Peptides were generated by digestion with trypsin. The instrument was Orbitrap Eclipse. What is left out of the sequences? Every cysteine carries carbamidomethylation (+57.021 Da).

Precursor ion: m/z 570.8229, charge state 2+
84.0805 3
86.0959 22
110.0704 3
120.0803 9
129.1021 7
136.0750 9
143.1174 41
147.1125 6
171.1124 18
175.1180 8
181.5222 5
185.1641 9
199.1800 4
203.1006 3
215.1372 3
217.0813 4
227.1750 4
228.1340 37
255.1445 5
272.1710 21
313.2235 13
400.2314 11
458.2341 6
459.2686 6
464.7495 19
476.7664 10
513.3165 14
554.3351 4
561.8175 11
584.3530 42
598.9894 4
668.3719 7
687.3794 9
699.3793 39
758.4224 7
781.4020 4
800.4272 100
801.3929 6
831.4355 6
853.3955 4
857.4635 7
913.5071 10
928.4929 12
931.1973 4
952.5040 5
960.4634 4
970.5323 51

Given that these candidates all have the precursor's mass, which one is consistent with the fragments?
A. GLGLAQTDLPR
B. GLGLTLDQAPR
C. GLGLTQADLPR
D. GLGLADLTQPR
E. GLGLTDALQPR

Pick E, GLGLTDALQPR. The b and y ion matches total 7 for A, 8 for B, 8 for C, 8 for D and 11 for E.

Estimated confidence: confident
Assigned peaks:
86.0959 Imm-L/I
143.1174 a2
171.1124 b2
175.1180 y1
215.1372 int. LT
217.0813 int. TD
228.1340 b3
255.1445 y2-NH3
272.1710 y2
400.2314 y3
476.7664 y9-H2O^2+
513.3165 y4
561.8175 prec-H2O^2+
584.3530 y5
699.3793 y6
800.4272 y7
913.5071 y8
970.5323 y9